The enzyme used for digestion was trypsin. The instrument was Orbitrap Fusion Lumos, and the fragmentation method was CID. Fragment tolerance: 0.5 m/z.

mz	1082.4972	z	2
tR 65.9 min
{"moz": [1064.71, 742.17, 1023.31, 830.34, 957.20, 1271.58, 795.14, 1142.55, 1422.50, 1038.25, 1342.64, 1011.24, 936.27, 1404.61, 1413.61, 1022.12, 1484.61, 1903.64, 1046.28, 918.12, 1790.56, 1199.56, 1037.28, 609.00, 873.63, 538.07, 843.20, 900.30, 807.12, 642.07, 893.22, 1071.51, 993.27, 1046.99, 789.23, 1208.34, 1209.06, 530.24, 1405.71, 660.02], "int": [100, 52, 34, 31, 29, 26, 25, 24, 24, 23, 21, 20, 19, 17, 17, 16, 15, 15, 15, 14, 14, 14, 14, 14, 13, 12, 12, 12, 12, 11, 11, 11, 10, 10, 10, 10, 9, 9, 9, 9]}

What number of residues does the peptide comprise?
Peptide length = 22 residues.

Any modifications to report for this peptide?
Modifications to report: none.

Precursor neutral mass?
Subtract 1.00728 from the m/z and multiply the result by 2: 2162.980 Da.

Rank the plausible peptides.
SMNAFEAAAEANGGTPDGVINK - confident

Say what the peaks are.
  530.24 y5
  742.17 y7
  843.20 y8
  893.22 b9
  900.30 y9
  957.20 y10
  1022.12 b10
  1071.51 y11
  1142.55 y12
  1271.58 y13
  1342.64 y14
  1404.61 b15-H2O
  1405.71 b15-H2O iso1
  1413.61 y15
  1422.50 b15
  1484.61 y16
  1790.56 b19
  1903.64 b20

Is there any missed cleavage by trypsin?
None present.

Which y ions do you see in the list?
y5, y7, y8, y9, y10, y11, y12, y13, y14, y15 and y16.